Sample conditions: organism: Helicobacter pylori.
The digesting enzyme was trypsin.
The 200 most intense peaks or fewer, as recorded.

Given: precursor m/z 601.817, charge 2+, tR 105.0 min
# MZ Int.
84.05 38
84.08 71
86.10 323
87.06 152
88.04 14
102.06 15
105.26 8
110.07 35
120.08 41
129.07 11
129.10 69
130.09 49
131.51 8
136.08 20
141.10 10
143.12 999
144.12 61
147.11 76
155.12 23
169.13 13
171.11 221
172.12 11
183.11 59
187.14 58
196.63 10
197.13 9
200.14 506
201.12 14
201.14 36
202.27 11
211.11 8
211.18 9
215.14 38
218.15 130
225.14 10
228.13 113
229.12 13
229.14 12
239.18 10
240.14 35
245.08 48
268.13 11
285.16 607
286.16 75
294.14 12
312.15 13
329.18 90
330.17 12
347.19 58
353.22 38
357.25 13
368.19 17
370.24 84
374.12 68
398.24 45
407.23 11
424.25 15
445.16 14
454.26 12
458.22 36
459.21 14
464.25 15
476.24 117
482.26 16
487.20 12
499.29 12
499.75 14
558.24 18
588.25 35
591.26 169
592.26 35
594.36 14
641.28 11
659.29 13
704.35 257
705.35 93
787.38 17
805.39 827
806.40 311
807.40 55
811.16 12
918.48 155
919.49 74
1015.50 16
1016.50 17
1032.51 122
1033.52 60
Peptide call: GINITLDEEAK
Posterior probability: 99%
Modifications: none; Elemental formula: C51H87N13O20; Share of listed intensity explained: 89%; Backbone bonds with an ion: 9 of 10; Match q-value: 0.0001; Source protein: Chaperone protein ClpB (clpB, P71404); Protein positions: 788-798; Species: Helicobacter pylori; Order not shown by the fragments: G1-I2
Annotation: 84.05 imm E-H2O, 84.08 imm K-NH3, 86.10 imm L/I, 87.06 imm N, 88.04 imm D, 102.06 imm E, 129.10 y1-H2O, 130.09 y1-NH3, 143.12 a2, 144.12 a2 13C, 147.11 y1, 171.11 b2, 172.12 b2 13C, 187.14 int. IT-CO, 197.13 int. IT-H2O, 200.14 y2-H2O, 201.12 y2-NH3, 201.14 y2-H2O 13C, 215.14 int. IT, 218.15 y2, 228.13 int. IN, 229.12 int. LD, 229.14 int. IN 13C, 245.08 int. DE, 268.13 b3-NH3, 285.16 b3, 286.16 b3 13C, 329.18 y3-H2O, 330.17 y3-NH3, 347.19 y3, 370.24 a4, 374.12 int. DEE, 398.24 b4, 445.16 int. DEEA, 458.22 y4-H2O, 459.21 y4-NH3, 476.24 y4, 482.26 b5-NH3, 487.20 int. LDEE, 499.29 b5, 591.26 y5, 594.36 b6-H2O, 704.35 y6, 705.35 y6 13C, 787.38 y7-H2O, 805.39 y7, 806.40 y7 13C, 807.40 y7 13C2, 918.48 y8, 919.49 y8 13C, 1015.50 y9-NH3, 1016.50 y9-NH3 13C